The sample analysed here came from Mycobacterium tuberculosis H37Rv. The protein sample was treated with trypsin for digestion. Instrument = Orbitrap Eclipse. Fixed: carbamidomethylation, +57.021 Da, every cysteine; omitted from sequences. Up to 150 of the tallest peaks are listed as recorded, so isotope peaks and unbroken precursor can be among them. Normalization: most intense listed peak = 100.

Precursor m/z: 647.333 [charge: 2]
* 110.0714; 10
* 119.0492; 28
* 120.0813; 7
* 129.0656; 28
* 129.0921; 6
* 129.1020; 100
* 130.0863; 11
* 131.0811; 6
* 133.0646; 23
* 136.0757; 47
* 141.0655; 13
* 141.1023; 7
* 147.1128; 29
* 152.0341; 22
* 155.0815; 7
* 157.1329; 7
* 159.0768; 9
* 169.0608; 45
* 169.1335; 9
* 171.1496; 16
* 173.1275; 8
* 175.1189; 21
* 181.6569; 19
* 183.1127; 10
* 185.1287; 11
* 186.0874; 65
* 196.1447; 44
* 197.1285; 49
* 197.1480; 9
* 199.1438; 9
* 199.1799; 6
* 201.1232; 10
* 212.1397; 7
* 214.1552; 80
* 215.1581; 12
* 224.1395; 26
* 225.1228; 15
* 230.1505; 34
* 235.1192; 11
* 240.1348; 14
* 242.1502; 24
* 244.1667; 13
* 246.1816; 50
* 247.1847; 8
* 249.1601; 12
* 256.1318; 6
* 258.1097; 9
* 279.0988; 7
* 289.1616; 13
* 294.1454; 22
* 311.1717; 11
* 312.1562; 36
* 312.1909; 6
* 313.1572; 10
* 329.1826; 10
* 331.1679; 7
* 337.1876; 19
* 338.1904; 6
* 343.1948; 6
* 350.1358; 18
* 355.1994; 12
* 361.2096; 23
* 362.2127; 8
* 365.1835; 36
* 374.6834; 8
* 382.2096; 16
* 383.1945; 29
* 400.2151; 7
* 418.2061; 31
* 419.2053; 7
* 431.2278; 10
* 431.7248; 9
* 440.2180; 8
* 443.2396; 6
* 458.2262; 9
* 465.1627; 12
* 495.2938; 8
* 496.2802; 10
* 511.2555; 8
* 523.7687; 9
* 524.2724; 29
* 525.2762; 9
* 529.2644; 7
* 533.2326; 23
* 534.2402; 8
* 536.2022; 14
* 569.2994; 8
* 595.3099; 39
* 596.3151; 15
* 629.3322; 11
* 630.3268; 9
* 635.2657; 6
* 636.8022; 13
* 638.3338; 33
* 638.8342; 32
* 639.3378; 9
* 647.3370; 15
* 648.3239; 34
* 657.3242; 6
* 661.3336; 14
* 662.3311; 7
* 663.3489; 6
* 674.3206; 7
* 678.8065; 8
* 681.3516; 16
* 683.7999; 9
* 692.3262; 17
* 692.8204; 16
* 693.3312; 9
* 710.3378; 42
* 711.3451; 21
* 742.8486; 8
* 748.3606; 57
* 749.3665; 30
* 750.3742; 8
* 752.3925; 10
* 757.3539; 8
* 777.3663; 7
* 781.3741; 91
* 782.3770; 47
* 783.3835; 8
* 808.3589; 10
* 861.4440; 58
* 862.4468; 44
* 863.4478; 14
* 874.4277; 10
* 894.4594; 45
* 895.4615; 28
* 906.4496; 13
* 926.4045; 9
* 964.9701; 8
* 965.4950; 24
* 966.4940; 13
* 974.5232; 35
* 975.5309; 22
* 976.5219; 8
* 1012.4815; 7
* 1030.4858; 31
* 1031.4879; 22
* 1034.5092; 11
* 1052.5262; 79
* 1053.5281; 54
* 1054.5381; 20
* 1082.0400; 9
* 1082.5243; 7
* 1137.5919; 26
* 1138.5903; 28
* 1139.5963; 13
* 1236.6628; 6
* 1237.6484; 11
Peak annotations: y1 +K 147.1128, y2 +V 246.1816, y3 +D 361.2096, y4 +Y 524.2724, y5 +A 595.3099, y6 +D 710.3378, y7 +A 781.3741, y8 +L 894.4594, y9 +A 965.4950, y10 +S 1052.5262, b2 +QL 242.1502, b3 +S 329.1826, b4 +A 400.2151, y1-H2O 129.1020, y1-NH3 130.0863, y3-H2O 343.1948, y6-H2O 692.3262, y10-H2O 1034.5092, b2-H2O 224.1395, b2-NH3 225.1228, b3-H2O 311.1717, b3-NH3 312.1562, b4-H2O 382.2096, b4-NH3 383.1945, b5-H2O 495.2938, b5-NH3 496.2802, b7-H2O 681.3516, b8-H2O 752.3925, b10-H2O 1030.4858, a2 214.1552, parent-H2O^2 638.3338, parent^2 647.3370, int. SA-CO 131.0811, int. SA-H2O 141.0655, int. AL-CO 157.1329, int. SA 159.0768, int. LS-CO 173.1275, int. LS-H2O 183.1127, int. AL 185.1287, int. LS 201.1232, int. ADA 258.1097, int. YD 279.0988, int. DAY 350.1358, int. DAYD 465.1627, immonium Y 136.0757, a2 iso1 215.1581, y2 iso1 247.1847, b3-NH3 iso1 313.1572, y3 iso1 362.2127, y4 iso1 525.2762, y5 iso1 596.3151, parent-H2O^2 iso1 638.8342, parent-H2O^2 iso2 639.3378, y6-H2O iso1 693.3312, y6 iso1 711.3451, y7 iso1 782.3770, y7 iso2 783.3835, y8 iso1 895.4615, y9 iso1 966.4940, b10-H2O iso1 1031.4879, y10 iso1 1053.5281, y10 iso2 1054.5381
Match: QLSALADAYDVK (strong)
Modified residues: none
Calculated mass: 1292.6612 Da
Matched intensity: 51%
Cleavages seen: 10 of 11
Order not fixed by the main ion series: Q1-L2